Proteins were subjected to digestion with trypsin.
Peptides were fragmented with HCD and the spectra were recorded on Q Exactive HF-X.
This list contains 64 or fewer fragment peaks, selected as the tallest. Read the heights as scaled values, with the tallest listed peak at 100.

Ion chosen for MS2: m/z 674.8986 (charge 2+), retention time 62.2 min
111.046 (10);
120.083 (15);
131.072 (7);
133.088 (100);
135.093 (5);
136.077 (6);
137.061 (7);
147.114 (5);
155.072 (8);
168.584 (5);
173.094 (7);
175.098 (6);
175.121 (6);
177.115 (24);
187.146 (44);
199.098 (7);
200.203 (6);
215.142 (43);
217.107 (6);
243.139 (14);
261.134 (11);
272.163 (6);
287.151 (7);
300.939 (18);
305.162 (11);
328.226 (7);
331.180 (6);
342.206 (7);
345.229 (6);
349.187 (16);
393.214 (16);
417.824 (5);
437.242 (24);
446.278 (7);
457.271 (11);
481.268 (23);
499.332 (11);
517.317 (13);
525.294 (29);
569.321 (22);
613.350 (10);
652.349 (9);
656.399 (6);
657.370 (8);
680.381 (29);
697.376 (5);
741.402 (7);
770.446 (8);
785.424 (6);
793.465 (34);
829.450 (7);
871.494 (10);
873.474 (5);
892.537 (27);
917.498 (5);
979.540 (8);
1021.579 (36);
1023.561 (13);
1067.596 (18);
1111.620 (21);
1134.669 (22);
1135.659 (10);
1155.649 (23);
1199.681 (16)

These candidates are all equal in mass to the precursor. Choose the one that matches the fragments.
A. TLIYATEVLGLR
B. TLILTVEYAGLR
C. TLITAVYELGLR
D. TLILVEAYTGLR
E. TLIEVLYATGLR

The answer is TLIEVLYATGLR, option E.

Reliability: 90%
Interpreted peaks:
ion	m/z
a2	187.15
b2	215.14
y9	1021.58
y7	793.47
y6	680.38
y8	892.54
y10	1134.67
y5	517.32
b4	457.27
y4	446.28
internal IEV	342.21
b3	328.23
y1	175.12
y3	345.23
imm Y	136.08
internal TGL	272.16